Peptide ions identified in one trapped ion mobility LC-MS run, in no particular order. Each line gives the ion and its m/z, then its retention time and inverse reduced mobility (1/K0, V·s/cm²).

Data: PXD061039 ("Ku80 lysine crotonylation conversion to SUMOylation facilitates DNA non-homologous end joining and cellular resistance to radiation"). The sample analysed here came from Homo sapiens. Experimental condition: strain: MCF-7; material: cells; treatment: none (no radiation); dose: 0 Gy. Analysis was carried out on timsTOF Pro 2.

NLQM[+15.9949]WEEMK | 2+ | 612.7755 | 27.6 min | 0.934
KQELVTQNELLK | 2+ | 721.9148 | 20.4 min | 1.005
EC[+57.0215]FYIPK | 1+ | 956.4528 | 26.5 min | 1.217
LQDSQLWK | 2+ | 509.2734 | 21.0 min | 0.849
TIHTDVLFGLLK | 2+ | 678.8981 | 62.1 min | 1.002
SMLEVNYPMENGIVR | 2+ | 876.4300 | 54.8 min | 1.116
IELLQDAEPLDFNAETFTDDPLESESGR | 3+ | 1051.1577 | 80.7 min | 1.069
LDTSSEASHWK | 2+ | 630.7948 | 8.9 min | 0.980
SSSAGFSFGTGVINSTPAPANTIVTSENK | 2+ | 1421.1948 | 59.2 min | 1.349
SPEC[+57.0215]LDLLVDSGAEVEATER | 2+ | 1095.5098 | 66.6 min | 1.228
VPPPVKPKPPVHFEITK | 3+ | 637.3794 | 23.0 min | 0.889
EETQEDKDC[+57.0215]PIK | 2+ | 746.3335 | 5.3 min | 1.016
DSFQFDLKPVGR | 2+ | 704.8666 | 41.1 min | 0.999
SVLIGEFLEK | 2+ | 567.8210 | 54.3 min | 0.910
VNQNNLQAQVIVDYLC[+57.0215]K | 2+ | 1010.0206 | 60.8 min | 1.195
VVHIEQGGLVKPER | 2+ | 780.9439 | 11.9 min | 1.071
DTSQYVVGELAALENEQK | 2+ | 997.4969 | 66.9 min | 1.192
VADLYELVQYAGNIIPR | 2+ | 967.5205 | 85.8 min | 1.266
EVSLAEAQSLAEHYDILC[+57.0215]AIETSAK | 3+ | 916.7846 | 79.6 min | 1.025
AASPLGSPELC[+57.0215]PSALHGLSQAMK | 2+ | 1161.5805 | 53.6 min | 1.280
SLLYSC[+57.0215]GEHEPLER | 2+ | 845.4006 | 24.2 min | 1.112
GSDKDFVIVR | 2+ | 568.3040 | 16.9 min | 0.915
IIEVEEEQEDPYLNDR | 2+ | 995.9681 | 39.3 min | 1.164
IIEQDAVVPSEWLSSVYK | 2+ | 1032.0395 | 74.1 min | 1.191
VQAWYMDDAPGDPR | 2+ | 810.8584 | 37.2 min | 1.052
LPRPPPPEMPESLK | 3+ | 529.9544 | 31.0 min | 0.842
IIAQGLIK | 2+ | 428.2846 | 29.5 min | 0.817
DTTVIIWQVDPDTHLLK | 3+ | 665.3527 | 68.2 min | 0.892
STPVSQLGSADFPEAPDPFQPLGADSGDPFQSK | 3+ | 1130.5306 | 78.8 min | 1.072
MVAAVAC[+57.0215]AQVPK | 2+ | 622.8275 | 22.7 min | 0.934
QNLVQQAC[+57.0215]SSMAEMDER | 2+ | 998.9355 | 45.9 min | 1.154
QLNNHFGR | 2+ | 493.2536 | 0.8 min | 0.832
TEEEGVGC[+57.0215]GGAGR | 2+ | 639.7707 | 4.2 min | 0.911
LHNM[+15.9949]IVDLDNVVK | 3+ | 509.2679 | 36.1 min | 0.785
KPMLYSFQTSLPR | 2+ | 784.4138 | 39.3 min | 1.056
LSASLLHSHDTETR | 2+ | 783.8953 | 9.2 min | 1.120
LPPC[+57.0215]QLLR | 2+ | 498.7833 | 25.8 min | 0.856
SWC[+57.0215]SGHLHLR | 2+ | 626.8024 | 10.3 min | 0.959
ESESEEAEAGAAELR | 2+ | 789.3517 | 18.5 min | 1.023
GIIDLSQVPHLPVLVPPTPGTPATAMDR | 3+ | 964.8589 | 80.4 min | 0.999
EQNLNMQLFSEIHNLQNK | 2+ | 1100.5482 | 57.8 min | 1.305
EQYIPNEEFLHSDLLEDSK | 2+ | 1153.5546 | 56.6 min | 1.273
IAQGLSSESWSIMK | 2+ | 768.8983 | 46.1 min | 1.045
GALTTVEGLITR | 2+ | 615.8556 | 53.3 min | 0.946
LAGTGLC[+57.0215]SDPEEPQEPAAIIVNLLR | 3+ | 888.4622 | 84.6 min | 0.986
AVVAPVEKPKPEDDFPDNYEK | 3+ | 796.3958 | 26.1 min | 0.995
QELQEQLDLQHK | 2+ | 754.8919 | 18.1 min | 1.026
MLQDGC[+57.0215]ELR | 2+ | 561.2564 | 13.2 min | 0.898
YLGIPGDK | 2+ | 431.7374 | 21.7 min | 0.801
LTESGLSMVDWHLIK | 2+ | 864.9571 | 59.9 min | 1.204
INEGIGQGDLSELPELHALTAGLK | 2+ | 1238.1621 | 73.4 min | 1.328
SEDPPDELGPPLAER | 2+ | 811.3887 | 35.2 min | 1.025
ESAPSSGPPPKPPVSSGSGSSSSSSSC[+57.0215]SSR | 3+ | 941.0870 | 8.0 min | 0.999
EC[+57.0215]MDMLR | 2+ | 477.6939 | 17.9 min | 0.824
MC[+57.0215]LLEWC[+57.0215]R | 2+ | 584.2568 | 48.1 min | 0.917
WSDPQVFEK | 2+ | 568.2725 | 28.0 min | 0.883
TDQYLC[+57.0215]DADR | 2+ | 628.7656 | 11.4 min | 0.912
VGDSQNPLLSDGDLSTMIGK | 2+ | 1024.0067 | 62.4 min | 1.181
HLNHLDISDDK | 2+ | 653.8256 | 7.4 min | 0.979
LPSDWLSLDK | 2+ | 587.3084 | 53.3 min | 0.900
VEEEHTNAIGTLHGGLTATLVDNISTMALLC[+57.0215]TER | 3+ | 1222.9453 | 78.8 min | 1.174
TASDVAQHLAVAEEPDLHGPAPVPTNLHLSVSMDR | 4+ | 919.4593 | 57.9 min | 1.043
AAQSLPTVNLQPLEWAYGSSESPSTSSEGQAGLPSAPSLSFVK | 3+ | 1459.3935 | 82.1 min | 1.189
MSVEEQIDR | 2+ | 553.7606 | 15.1 min | 0.868
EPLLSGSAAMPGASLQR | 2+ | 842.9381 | 42.6 min | 1.088
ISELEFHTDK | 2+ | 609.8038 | 16.6 min | 0.936
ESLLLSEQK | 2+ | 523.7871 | 20.1 min | 0.876
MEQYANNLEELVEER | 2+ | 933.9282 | 55.5 min | 1.129
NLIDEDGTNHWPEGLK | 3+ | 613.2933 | 40.5 min | 0.894